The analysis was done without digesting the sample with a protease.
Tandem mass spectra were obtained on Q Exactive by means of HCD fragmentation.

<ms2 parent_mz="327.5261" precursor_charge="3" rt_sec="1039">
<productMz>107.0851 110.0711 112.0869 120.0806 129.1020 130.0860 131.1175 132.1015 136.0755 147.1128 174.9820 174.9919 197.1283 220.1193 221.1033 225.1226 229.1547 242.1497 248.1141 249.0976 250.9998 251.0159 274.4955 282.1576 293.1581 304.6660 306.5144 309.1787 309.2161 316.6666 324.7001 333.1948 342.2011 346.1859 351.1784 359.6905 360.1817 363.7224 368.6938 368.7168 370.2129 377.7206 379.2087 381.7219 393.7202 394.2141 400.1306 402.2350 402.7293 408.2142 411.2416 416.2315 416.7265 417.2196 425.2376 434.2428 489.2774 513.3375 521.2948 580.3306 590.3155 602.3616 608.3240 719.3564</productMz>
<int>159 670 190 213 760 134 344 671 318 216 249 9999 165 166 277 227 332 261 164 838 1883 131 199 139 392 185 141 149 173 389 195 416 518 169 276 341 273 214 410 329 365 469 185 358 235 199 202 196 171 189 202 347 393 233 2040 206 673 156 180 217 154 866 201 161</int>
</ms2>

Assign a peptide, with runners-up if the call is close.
{"LQHIRNSL": "near certain"}

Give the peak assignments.
110.0711: immonium H
112.0869: immonium R-NH3
132.1015: y1
225.1226: b2-NH3
242.1497: b2
324.7001: b5++
370.2129: y6++
379.2087: b3
381.7219: b6++
416.2315: b7-H2O++
416.7265: b7-NH3++
425.2376: b7++
434.2428: y7++
489.2774: y4
521.2948: HIRN internal
602.3616: y5

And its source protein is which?
Eukaryotic translation initiation factor 6 (EIF6, P56537), residues 81 to 88.

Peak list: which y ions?
y1, y4, y5, y6 and y7.

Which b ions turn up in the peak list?
b2, b3, b5, b6 and b7.